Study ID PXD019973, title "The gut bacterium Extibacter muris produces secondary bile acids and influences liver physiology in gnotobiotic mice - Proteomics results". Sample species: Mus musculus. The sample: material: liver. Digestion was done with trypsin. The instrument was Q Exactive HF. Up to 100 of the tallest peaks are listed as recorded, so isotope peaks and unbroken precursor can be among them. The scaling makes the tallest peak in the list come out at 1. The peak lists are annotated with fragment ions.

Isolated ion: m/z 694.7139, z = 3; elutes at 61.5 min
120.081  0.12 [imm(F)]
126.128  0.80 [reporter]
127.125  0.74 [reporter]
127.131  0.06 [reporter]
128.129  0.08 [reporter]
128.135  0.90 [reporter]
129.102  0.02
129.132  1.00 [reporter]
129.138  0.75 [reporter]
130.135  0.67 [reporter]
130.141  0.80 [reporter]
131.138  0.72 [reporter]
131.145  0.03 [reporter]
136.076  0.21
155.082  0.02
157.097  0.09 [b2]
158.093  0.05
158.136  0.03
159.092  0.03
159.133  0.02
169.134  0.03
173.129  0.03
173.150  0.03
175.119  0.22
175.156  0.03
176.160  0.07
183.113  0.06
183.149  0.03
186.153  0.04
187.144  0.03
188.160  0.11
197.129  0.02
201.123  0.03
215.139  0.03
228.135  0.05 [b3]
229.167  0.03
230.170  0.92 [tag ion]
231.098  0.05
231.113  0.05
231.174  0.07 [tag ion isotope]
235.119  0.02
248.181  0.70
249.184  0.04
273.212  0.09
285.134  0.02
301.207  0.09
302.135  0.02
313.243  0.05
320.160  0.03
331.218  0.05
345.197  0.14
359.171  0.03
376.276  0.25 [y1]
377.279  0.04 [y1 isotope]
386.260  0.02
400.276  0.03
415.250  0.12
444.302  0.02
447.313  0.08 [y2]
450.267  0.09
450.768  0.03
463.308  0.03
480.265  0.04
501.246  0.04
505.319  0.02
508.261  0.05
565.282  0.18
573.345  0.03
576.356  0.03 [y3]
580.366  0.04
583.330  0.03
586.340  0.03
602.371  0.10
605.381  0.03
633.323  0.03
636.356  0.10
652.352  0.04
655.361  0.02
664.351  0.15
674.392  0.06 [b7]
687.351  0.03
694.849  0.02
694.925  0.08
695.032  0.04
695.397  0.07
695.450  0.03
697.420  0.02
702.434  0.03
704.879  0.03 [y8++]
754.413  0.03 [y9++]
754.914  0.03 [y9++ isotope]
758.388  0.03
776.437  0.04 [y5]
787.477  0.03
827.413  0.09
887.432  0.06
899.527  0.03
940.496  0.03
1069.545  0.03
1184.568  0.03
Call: VGAFTVVC[+57.0215]K[+229.1629]DAEEAK[+229.1629]
Posterior probability: 0.90
Other possibilities: none
Modified residues: carbamidomethylation on C8, a TMT 6/10/11-plex tag on K9 and a TMT 6/10/11-plex tag on K15
Formula: C86[13C]8H154N20[15N]2O28S
Calculated monoisotopic mass: 2081.1233 Da
Precursor mass error: -1.6 ppm
Explained intensity: 65%
Species: Mus musculus
Observed mass: 2081.120 Da